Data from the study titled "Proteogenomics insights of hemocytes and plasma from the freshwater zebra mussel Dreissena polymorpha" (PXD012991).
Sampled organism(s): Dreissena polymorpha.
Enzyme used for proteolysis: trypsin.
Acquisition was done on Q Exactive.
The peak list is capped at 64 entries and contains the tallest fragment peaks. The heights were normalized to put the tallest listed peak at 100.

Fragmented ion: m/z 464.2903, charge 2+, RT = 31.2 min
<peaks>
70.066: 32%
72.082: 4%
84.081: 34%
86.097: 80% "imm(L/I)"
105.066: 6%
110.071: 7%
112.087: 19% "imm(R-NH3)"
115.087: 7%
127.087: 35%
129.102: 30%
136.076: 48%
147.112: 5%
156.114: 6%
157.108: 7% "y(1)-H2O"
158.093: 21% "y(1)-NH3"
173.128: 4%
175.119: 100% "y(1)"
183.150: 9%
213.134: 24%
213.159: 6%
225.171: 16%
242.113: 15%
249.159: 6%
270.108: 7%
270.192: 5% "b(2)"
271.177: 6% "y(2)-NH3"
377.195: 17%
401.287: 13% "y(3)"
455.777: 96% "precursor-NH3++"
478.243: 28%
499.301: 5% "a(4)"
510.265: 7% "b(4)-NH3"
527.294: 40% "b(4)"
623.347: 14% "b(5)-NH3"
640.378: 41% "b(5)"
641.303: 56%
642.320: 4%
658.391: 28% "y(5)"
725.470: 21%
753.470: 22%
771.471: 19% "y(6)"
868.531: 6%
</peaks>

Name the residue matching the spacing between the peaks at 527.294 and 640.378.
Taking the difference yields 113.084, in agreement with leucine or isoleucine (L/I), residue mass 113.084.

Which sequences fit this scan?
RIQELLR - 99%

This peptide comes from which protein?
Large ribosomal subunit protein eL36 (DPMN_048300, A0A9D4DAZ4), residues 59 to 65 (other genes whose proteins hold it: 1).

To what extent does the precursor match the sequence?
Referenced to the computed m/z of 464.2904, the error is -0.1 ppm.